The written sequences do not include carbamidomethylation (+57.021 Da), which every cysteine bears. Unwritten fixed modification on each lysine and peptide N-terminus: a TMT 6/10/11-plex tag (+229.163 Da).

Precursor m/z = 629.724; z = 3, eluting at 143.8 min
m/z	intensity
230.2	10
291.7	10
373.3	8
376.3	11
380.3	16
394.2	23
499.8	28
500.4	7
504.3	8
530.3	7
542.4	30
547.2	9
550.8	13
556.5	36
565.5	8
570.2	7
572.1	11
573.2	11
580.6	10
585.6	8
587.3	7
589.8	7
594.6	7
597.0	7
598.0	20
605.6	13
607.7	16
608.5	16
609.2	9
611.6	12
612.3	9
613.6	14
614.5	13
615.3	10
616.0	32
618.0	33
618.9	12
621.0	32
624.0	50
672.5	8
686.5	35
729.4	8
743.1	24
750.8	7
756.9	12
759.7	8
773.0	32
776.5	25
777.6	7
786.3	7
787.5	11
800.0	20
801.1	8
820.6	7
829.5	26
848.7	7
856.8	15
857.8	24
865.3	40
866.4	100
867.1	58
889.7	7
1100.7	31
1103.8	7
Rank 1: LSKPNIFILNNR (0.99)
Share of listed intensity explained: 35%
Bond coverage: 8 of 11
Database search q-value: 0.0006
Order taken from the database: P4-N5, F7-I8, N11-R12
Fragment assignments:
230.2	10	?
291.7	10	?
373.3	8	?
376.3	11	?
380.3	16	?
394.2	23	b3^2
499.8	28	b5^2
500.4	7	?
504.3	8	?
530.3	7	?
542.4	30	?
547.2	9	?
550.8	13	y9^2
556.5	36	b6^2
565.5	8	?
570.2	7	?
572.1	11	?
573.2	11	?
580.6	10	?
585.6	8	?
587.3	7	?
589.8	7	?
594.6	7	?
597.0	7	?
598.0	20	?
605.6	13	?
607.7	16	?
608.5	16	?
609.2	9	?
611.6	12	?
612.3	9	y5-NH3
613.6	14	?
614.5	13	?
615.3	10	?
616.0	32	?
618.0	33	?
618.9	12	?
621.0	32	b7-H2O^2
624.0	50	prec-H2O^3
672.5	8	?
686.5	35	b8^2
729.4	8	y10^2
743.1	24	b9^2
750.8	7	?
756.9	12	?
759.7	8	a3
773.0	32	y11^2
776.5	25	y6
777.6	7	y6 13C
786.3	7	?
787.5	11	b3
800.0	20	b10^2
801.1	8	?
820.6	7	?
829.5	26	?
848.7	7	?
856.8	15	?
857.8	24	?
865.3	40	?
866.4	100	?
867.1	58	?
889.7	7	y7
1100.7	31	y9
1103.8	7	?

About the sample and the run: Taxonomy: Mus musculus. The sample: strain: NIH3T3; material: cell lysate; extract: biotinylated 20(S)-hydroxycholesterol probe pulldown; method: TMT10plex labelling, real-time search. Enzyme: trypsin. Fragmented using CID. Expect fragment mass errors of up to 0.5 m/z.